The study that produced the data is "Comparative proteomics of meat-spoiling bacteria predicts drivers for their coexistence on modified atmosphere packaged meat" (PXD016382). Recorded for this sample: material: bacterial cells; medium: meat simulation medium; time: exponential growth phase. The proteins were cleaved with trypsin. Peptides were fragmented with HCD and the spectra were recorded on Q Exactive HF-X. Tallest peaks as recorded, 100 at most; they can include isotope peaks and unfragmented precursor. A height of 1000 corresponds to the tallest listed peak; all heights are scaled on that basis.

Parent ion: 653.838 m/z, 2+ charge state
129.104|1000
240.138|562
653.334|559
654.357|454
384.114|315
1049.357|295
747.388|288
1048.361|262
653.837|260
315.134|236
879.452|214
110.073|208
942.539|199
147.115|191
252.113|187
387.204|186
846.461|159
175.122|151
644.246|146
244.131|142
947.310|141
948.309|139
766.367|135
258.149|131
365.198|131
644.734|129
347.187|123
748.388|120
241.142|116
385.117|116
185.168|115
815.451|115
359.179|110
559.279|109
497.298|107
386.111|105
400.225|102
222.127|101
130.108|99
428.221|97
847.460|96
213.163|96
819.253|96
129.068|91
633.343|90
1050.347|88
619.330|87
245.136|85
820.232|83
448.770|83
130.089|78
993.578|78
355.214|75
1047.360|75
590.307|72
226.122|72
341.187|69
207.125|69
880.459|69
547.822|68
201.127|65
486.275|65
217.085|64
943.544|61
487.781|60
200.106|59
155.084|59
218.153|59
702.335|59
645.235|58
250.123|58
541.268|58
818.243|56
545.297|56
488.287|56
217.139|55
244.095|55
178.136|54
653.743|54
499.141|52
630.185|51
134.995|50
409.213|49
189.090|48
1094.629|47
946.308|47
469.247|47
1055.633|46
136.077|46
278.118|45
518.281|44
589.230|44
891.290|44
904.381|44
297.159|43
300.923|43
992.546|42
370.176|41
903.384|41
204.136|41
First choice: AGADIIM[Oxidation]TYHAK
How sure: confident, 99%
Close rivals: none
Chemical formula: C57H91N15O18S
Intensity explained: 28%
Bond coverage: 10 of 11
Precursor neutral mass: 1305.661 Da
Identified fragments: 110.073 imm. H, 129.068 b2, 129.104 y1-H2O, 130.089 y1-NH3, 130.108 y1-H2O M+1, 136.077 imm. Y, 147.115 y1, 200.106 b3, 201.127 y2-NH3, 218.153 y2, 315.134 b4, 355.214 y3, 400.225 a5, 428.221 b5, 518.281 y4, 619.330 y5, 653.837 precursor^2+, 766.367 y6, 815.451 y7-CH4SO, 879.452 y7, 880.459 y7 M+1, 992.546 y8
Likely co-fragmented peptide: SEDKVNFVPDR, charge 2, m/z 653.34; its peaks: 175.122 y1, 217.085 b2, 387.204 y3, 486.275 y4, 559.279 b5, 633.343 y5, 747.388 y6, 846.461 y7